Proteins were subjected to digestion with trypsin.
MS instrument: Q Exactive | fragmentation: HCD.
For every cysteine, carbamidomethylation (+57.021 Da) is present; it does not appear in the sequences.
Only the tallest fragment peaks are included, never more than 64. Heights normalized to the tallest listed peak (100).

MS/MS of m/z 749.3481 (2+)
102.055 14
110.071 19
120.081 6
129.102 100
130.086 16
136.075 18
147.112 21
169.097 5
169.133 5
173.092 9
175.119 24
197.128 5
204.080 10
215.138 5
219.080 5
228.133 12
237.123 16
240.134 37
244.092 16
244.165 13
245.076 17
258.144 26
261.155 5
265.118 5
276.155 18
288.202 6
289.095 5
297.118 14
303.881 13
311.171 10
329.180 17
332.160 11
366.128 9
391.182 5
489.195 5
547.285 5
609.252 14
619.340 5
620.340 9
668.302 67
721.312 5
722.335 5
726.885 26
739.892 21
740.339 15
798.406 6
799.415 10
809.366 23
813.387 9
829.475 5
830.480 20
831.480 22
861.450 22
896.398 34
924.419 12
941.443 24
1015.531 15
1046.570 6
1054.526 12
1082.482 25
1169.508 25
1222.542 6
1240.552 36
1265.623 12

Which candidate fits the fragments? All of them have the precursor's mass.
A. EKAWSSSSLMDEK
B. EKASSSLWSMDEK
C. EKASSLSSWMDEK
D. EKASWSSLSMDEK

Answer: D

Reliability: 0.99
Explained peaks: y1 +K 147.112, y2 +E 276.155, y3 +D 391.182, y5 +SM 609.252, y6 +L 722.335, y7 +S 809.366, y8 +S 896.398, y9 +W 1082.482, y10 +S 1169.508, y11 +A 1240.552, b2 +EK 258.144, b3 +A 329.180, b11 1222.542, y1-H2O 129.102, y1-NH3 130.086, b2-H2O 240.134, b3-H2O 311.171, a1 102.055, precursor-H2O^2 740.339